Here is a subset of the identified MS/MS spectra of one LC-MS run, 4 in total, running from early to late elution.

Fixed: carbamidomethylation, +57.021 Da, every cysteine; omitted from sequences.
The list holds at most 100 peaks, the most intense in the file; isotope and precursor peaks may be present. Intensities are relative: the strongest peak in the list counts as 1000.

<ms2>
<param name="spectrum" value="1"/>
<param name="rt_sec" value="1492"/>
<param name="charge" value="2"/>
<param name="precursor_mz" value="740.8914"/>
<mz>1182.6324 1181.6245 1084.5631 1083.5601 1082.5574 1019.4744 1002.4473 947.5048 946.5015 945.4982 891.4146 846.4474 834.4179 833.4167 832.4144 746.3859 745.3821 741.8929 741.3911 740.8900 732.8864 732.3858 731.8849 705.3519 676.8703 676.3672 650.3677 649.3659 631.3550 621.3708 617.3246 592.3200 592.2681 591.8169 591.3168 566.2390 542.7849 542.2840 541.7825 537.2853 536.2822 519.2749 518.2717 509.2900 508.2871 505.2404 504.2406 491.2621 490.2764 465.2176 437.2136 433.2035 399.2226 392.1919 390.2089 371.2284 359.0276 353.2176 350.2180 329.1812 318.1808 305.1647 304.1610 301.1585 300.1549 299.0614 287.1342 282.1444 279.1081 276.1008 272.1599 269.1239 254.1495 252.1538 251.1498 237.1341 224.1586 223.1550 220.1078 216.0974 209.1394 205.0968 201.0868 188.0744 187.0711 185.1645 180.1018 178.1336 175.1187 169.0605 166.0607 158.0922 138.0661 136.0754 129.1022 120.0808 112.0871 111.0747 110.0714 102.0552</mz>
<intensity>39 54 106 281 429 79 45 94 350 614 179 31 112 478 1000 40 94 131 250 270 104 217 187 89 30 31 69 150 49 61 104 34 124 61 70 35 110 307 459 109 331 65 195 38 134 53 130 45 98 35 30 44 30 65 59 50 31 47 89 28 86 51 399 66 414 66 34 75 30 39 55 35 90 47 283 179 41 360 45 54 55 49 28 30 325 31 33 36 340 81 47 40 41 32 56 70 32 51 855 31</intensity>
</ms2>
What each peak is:
102.0552,a1
110.0714,Imm-H
111.0747,Imm-H M+1
112.0871,Imm-R-NH3
158.0922,y1-NH3
169.0605,b2-H2O
175.1187,y1
187.0711,b2
188.0744,b2 M+1
201.0868,internal AE
209.1394,internal VH-CO
216.0974,internal SQ
223.1550,internal HI-CO
224.1586,internal HI-CO M+1
237.1341,internal VH
251.1498,internal HI
252.1538,internal HI M+1
272.1599,a3
282.1444,b3-H2O
287.1342,y2-NH3
300.1549,b3
301.1585,b3 M+1
304.1610,y2
305.1647,y2 M+1
329.1812,internal ISQ
350.2180,internal LVH
371.2284,a4
399.2226,b4
433.2035,y3
504.2406,y4
505.2404,y4 M+1
508.2871,a5
509.2900,a5 M+1
518.2717,b5-H2O
519.2749,b5-H2O M+1
536.2822,b5
537.2853,b5 M+1
541.7825,y9++
542.2840,y9++ M+1
542.7849,y9++ M+2
591.3168,y10++
591.8169,y10++ M+1
592.3200,y10++ M+2
617.3246,y5
621.3708,a6
631.3550,b6-H2O
649.3659,b6
650.3677,b6 M+1
676.3672,y12++
676.8703,y12++ M+1
731.8849,parent-H2O++
732.3858,parent-H2O++ M+1
732.8864,parent-H2O++ M+2
740.8900,parent++
741.3911,parent++ M+1
741.8929,parent++ M+2
745.3821,y6
746.3859,y6 M+1
832.4144,y7
833.4167,y7 M+1
834.4179,y7 M+2
846.4474,b8-H2O
945.4982,y8
946.5015,y8 M+1
947.5048,y8 M+2
1082.5574,y9
1083.5601,y9 M+1
1084.5631,y9 M+2
1181.6245,y10
1182.6324,y10 M+1
Peptide call: EGLVHISQIAEER (0.99)
Protein match: Polyribonucleotide nucleotidyltransferase (pnp, B6ENE6)
Measured neutral mass: 1479.768 Da

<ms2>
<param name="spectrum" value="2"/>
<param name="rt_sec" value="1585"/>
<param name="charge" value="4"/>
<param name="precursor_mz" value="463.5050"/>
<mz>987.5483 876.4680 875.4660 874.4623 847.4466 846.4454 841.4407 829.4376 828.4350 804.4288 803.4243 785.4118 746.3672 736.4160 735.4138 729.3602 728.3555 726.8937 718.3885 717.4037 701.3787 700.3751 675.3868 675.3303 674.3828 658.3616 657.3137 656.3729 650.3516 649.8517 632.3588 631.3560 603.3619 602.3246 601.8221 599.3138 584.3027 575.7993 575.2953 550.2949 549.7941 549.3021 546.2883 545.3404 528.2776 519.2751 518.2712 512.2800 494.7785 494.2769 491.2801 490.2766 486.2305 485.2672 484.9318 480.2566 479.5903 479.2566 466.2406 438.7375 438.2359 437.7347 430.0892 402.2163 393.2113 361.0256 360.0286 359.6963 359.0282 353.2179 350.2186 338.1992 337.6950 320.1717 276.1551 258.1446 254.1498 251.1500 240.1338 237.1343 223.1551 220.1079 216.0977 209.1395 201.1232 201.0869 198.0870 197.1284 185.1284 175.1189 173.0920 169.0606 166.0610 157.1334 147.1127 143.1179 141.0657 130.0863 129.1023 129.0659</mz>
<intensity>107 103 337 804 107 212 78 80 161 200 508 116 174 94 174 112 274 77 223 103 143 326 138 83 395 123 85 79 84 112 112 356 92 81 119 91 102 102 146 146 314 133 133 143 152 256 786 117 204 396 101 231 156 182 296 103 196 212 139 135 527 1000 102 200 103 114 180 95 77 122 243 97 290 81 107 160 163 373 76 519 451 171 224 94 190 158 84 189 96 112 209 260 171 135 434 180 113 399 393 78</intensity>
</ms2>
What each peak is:
129.1023,y1-H2O
130.0863,y1-NH3
147.1127,y1
157.1334,internal IA-CO
169.0606,b2-H2O
173.0920,internal AE-CO
185.1284,internal IA
198.0870,internal SQ-H2O
201.0869,internal AE
201.1232,internal IS
209.1395,internal VH-CO
216.0977,internal SQ
223.1551,internal HI-CO
237.1343,internal VH
251.1500,internal HI
258.1446,y2-H2O
276.1551,y2
337.6950,y5++
338.1992,y5++ M+1
350.2186,internal LVH
359.6963,b7-H2O++
393.2113,y6-H2O++
402.2163,y6++
437.7347,y7++
438.2359,y7++ M+1
438.7375,y7++ M+2
466.2406,internal HISQ
484.9318,y12+++
485.2672,y12+++ M+1
486.2305,internal AEER
494.2769,y8++
494.7785,y8++ M+1
518.2712,b5-H2O
519.2751,b5-H2O M+1
528.2776,internal EERI
545.3404,y4
549.3021,y9-H2O++
549.7941,y9-NH3++
550.2949,y9-NH3++ M+1
601.8221,y10++
602.3246,y10++ M+1
631.3560,b6-H2O
632.3588,b6-H2O M+1
649.8517,y11-NH3++
650.3516,y11-NH3++ M+1
656.3729,y5-H2O
658.3616,y11++
674.3828,y5
675.3868,y5 M+1
718.3885,b7-H2O
726.8937,y12++
785.4118,y6-H2O
803.4243,y6
804.4288,y6 M+1
846.4454,b8-H2O
847.4466,b8-H2O M+1
874.4623,y7
875.4660,y7 M+1
876.4680,y7 M+2
987.5483,y8
Peptide call: EGLVHISQIAEERIEK (0.99)
Protein match: Polyribonucleotide nucleotidyltransferase (pnp, B6ENE6)
Measured neutral mass: 1849.991 Da

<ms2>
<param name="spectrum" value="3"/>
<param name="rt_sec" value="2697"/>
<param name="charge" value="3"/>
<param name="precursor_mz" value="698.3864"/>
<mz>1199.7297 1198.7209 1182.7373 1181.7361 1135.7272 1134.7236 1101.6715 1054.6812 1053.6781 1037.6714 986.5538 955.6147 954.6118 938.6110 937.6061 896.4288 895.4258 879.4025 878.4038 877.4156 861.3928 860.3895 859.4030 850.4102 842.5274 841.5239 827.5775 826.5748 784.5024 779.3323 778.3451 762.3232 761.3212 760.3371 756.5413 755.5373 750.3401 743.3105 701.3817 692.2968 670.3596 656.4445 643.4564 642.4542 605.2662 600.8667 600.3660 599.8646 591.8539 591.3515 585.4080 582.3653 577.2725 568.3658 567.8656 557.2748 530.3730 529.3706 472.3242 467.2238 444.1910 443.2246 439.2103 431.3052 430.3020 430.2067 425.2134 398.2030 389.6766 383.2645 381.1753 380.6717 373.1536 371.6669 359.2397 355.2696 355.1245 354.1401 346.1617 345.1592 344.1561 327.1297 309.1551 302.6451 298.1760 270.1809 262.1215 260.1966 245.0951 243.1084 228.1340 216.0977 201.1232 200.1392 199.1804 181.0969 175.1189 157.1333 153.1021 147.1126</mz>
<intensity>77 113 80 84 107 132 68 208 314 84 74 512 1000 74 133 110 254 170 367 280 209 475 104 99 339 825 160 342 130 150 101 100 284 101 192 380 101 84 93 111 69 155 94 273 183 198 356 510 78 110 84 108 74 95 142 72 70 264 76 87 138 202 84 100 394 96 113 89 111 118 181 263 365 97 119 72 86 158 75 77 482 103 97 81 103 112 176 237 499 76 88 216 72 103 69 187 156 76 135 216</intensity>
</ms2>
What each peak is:
147.1126,y1
260.1966,y2
270.1809,internal LVG
302.6451,b6-H2O++
354.1401,b4-H2O
355.1245,b4-NH3
355.2696,y3-H2O
373.1536,internal PM(ox)Q
383.2645,internal LLVG
389.6766,b8-H2O++
425.2134,internal LHSS
430.3020,y4
431.3052,y4 M+1
439.2103,b9-H2O++
444.1910,internal PM(ox)QA
467.2238,b5-H2O
529.3706,y5
530.3730,y5 M+1
557.2748,internal PM(ox)QAL
567.8656,y11-CH4SO++
568.3658,y11-CH4SO++ M+1
591.3515,y11-NH3++
591.8539,y11-NH3++ M+1
599.8646,y11++
600.3660,y11++ M+1
600.8667,y11++ M+2
605.2662,b6-NH3
642.4542,y6
643.4564,y6 M+1
670.3596,internal PM(ox)QALL
692.2968,b7-NH3
755.5373,y7
756.5413,y7 M+1
778.3451,b8-H2O
779.3323,b8-NH3
826.5748,y8
827.5775,y8 M+1
877.4156,b9-H2O
878.4038,b9-NH3
879.4025,b9-NH3 M+1
895.4258,b9
896.4288,b9 M+1
937.6061,y9-NH3
938.6110,y9-NH3 M+1
1037.6714,y10-CH4SO
1101.6715,y10
1134.7236,y11-CH4SO
1135.7272,y11-CH4SO M+1
1198.7209,y11
1199.7297,y11 M+1
Peptide call: QGADLHSSVPM(ox)QALLVGLLK (0.99)
Protein match: Aminotransferase (VSAL_II0078, B6EQ64)
Measured neutral mass: 2092.137 Da

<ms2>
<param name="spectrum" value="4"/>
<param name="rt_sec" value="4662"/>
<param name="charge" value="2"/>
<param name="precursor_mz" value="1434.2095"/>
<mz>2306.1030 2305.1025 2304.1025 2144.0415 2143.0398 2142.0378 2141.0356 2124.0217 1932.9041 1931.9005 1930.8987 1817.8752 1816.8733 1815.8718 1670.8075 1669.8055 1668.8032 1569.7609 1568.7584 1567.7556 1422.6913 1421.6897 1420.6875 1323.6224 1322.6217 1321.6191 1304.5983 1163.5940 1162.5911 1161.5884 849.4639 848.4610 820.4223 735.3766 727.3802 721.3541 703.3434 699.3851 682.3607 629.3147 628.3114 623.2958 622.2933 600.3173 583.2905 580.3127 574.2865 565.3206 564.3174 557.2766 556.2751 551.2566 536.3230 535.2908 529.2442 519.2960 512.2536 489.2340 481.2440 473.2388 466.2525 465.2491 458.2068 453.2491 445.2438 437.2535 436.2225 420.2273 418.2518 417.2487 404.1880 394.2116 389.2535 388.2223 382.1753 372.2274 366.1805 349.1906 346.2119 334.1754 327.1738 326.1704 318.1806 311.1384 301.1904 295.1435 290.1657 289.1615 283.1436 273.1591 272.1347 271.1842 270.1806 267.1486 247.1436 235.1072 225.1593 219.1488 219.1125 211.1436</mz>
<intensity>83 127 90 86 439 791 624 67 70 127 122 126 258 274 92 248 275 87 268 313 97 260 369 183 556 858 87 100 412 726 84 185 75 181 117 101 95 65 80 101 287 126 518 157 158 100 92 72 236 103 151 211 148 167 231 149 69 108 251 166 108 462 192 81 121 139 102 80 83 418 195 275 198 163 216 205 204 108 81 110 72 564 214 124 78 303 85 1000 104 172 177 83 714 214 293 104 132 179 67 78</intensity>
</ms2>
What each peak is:
211.1436,internal PL
219.1125,internal AF
219.1488,internal VF-CO
247.1436,internal VF
267.1486,internal FF-CO
270.1806,b3
271.1842,b3 M+1
272.1347,y2-NH3
283.1436,internal FY-CO
289.1615,y2
290.1657,y2 M+1
295.1435,internal FF
311.1384,internal FY
326.1704,internal PLD
327.1738,internal PLD M+1
346.2119,internal VVF
389.2535,a4
394.2116,internal VFF
404.1880,y3
417.2487,b4
418.2518,b4 M+1
458.2068,internal FFY
473.2388,internal PLDF
489.2340,internal YPLD
536.3230,a5
551.2566,y4
557.2766,internal VFFY
564.3174,b5
565.3206,b5 M+1
574.2865,internal PLDFT
622.2933,y5
623.2958,y5 M+1
699.3851,a6
721.3541,internal PLDFTF
727.3802,b6
735.3766,y6
848.4610,y7
849.4639,y7 M+1
1161.5884,y10
1162.5911,y10 M+1
1163.5940,y10 M+2
1304.5983,y11-NH3
1321.6191,y11
1322.6217,y11 M+1
1323.6224,y11 M+2
1420.6875,y12
1421.6897,y12 M+1
1422.6913,y12 M+2
1567.7556,y13
1568.7584,y13 M+1
1569.7609,y13 M+2
1668.8032,y14
1669.8055,y14 M+1
1670.8075,y14 M+2
1815.8718,y15
1816.8733,y15 M+1
1817.8752,y15 M+2
1930.8987,y16
1931.9005,y16 M+1
1932.9041,y16 M+2
2124.0217,y18-NH3
2141.0356,y18
2142.0378,y18 M+1
2143.0398,y18 M+2
2144.0415,y18 M+3
2304.1025,y19
2305.1025,y19 M+1
2306.1030,y19 M+2
Peptide call: AVVFFYPLDFTFVCPSELIAFDNR (0.99)
Protein match: Thioredoxin peroxidase (VSAL_I2441, B6EK71)
Measured neutral mass: 2866.404 Da

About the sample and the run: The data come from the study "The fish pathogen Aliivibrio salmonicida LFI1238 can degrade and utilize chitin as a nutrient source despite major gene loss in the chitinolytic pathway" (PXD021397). Sample species: Aliivibrio salmonicida LFI1238. Proteins were cut into peptides with trypsin. The measurements used Q Exactive as the mass spectrometer and HCD for fragmentation.